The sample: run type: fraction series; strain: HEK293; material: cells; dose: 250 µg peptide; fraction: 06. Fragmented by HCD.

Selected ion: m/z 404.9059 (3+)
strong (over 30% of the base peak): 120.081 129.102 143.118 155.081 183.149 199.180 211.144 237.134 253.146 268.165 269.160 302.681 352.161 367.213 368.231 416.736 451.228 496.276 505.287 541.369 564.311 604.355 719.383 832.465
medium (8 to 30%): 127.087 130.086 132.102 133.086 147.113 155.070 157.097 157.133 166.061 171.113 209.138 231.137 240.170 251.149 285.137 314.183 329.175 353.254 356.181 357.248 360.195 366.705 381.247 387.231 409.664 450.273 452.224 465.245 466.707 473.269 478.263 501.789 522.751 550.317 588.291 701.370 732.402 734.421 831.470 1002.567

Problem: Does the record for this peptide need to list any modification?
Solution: Nope.

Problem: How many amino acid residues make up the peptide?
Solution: Residues: 11.

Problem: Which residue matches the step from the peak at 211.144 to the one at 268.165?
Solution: A gap of 57.021 fits glycine (G), residue mass 57.021.

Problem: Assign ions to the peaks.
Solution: 132.102 [y1], 183.149 [a2], 211.144 [b2], 240.170 [a3], 251.149 [y2-18], 253.146 [y4^2], 268.165 [b3], 269.160 [y2], 302.681 [y5^2], 352.161 [internal DVH], 353.254 [a4], 360.195 [y6^2], 367.213 [y10^3], 368.231 [y3], 381.247 [b4], 416.736 [y7^2], 451.228 [internal DVHV], 465.245 [internal IDVH], 496.276 [internal PGLID], 501.789 [y9^2], 505.287 [y4], 550.317 [y10^2], 604.355 [y5], 701.370 [y6-18], 719.383 [y6], 832.465 [y7], 1002.567 [y9]

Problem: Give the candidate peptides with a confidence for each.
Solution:
* LPGLIDVHVHL (99%)